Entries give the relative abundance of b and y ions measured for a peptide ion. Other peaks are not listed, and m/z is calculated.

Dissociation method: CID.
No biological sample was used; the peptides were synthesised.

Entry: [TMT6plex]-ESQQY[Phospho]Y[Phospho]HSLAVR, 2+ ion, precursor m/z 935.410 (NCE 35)
- 274.187 [70] "y2"
- 345.224 [660] "y3"
- 359.213 [1000] "b1"
- 446.245 [460] "b2"
- 458.309 [370] "y4"
- 463.218 [60] "y7^2"
- 545.341 [810] "y5"
- 574.303 [510] "b3"
- 584.733 [20] "y8^2"
- 648.762 [80] "y9^2"
- 663.244 [130] "b7^2"
- 682.399 [540] "y6"
- 702.362 [540] "b4"
- 712.792 [50] "y10^2"
- 756.308 [110] "y11^2"
- 763.302 [250] "b9^2"
- 798.820 [510] "b10^2"
- 848.355 [580] "b11^2"
- 945.392 [180] "b5"
- 1168.459 [390] "y8"
- 1188.421 [250] "b6"
- 1296.517 [130] "y9"
- 1325.480 [490] "b7"
- 1412.512 [110] "b8"
- 1424.576 [140] "y10"
- 1511.608 [690] "y11"
- 1525.596 [360] "b9"
- 1596.633 [400] "b10"
- 1695.702 [640] "b11"

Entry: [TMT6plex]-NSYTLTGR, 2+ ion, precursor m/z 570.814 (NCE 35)
- 175.119 [200] "y1"
- 232.140 [40] "y2"
- 274.164 [10] "y5^2"
- 333.188 [110] "y3"
- 344.213 [420] "b1"
- 431.245 [350] "b2"
- 446.272 [210] "y4"
- 547.320 [350] "y5"
- 594.308 [420] "b3"
- 695.356 [850] "b4"
- 710.383 [390] "y6"
- 797.415 [710] "y7"
- 808.440 [1000] "b5"
- 909.488 [730] "b6"
- 966.509 [500] "b7"

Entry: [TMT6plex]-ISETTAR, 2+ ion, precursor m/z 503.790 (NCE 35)
- 175.119 [462] "y1"
- 224.629 [21] "y4^2"
- 246.156 [151] "y2"
- 289.151 [21] "y5^2"
- 332.667 [75] "y6^2"
- 343.254 [430] "b1"
- 347.204 [108] "y3"
- 430.286 [269] "b2"
- 448.251 [1000] "y4"
- 559.329 [871] "b3"
- 577.294 [226] "y5"
- 660.377 [365] "b4"
- 664.326 [882] "y6"
- 761.424 [581] "b5"
- 832.461 [925] "b6"

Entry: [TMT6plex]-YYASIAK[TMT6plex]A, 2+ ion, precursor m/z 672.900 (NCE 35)
- 316.221 [50] "y4^2"
- 393.234 [530] "b1"
- 395.255 [10] "y6^2"
- 447.313 [240] "y2"
- 476.787 [40] "y7^2"
- 518.350 [510] "y3"
- 556.297 [440] "b2"
- 627.334 [560] "b3"
- 628.376 [1000] "b7^2"
- 631.434 [230] "y4"
- 714.366 [310] "b4"
- 718.466 [480] "y5"
- 789.503 [530] "y6"
- 827.450 [260] "b5"
- 898.487 [280] "b6"
- 952.567 [800] "y7"

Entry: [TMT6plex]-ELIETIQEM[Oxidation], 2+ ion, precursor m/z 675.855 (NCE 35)
- 295.096 [174] "y2"
- 359.213 [22] "b1"
- 423.154 [435] "y3"
- 472.297 [65] "b2"
- 536.238 [261] "y4"
- 585.381 [174] "b3"
- 637.286 [152] "y5"
- 714.424 [196] "b4"
- 766.329 [109] "y6"
- 815.471 [130] "b5"
- 879.413 [22] "y7"
- 928.555 [1000] "b6"
- 1056.614 [630] "b7"
- 1185.656 [304] "b8"

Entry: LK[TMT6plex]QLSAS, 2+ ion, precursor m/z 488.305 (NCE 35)
- 177.087 [30] "y2"
- 264.119 [70] "y3"
- 356.750 [90] "b4^2"
- 377.203 [60] "y4"
- 400.266 [490] "b5^2"
- 435.784 [1000] "b6^2"
- 471.349 [300] "b2"
- 505.262 [70] "y5"
- 599.408 [120] "b3"
- 712.492 [320] "b4"
- 799.524 [150] "b5"
- 862.520 [30] "y6"